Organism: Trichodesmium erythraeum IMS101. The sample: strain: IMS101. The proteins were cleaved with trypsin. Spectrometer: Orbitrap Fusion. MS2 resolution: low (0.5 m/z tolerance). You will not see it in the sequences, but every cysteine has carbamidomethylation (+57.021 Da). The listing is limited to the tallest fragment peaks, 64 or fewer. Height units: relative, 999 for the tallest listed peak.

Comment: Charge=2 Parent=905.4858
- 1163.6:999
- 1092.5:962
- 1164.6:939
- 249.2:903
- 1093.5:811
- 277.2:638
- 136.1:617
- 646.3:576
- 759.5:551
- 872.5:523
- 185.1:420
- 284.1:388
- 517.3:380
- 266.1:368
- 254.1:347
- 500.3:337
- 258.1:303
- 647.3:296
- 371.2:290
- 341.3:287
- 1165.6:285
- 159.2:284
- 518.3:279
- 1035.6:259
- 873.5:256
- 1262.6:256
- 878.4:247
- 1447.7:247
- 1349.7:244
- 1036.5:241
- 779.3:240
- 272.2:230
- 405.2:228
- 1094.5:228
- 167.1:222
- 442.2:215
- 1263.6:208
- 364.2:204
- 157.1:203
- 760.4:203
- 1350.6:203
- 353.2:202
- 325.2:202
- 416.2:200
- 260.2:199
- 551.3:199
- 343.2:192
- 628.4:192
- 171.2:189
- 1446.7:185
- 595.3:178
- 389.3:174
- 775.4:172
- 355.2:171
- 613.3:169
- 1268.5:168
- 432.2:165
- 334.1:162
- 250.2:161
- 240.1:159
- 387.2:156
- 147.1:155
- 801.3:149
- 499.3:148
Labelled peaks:
y(1): 147.1
y(2): 260.2
y(3): 389.3
y(4): 517.3
y(5): 646.3
y(6): 759.5
y(7): 872.5
y(8): 1035.6
y(9): 1092.5
y(10): 1163.6
y(11): 1262.6
y(12): 1349.7
y(13): 1446.7
b(2): 277.2
b(3): 364.2
b(6): 647.3
b(8): 775.4
y(3)-H2O: 371.2
y(4)-H2O: 499.3
y(4)-NH3: 500.3
y(5)-H2O: 628.4
a(2): 249.2
y(6) isotope: 760.4
y(7) isotope: 873.5
y(9) isotope: 1093.5
y(11) isotope: 1263.6
y(12) isotope: 1350.6
Matches:
1. YLSPSVAGYLIEQELK (confident, 99%)
Modifications: none | Molecular formula: C84H132N18O26 | Precursor mass error: +0.6 ppm | Explained intensity: 52% | Species: Trichodesmium erythraeum | Precursor neutral mass: 1808.957 Da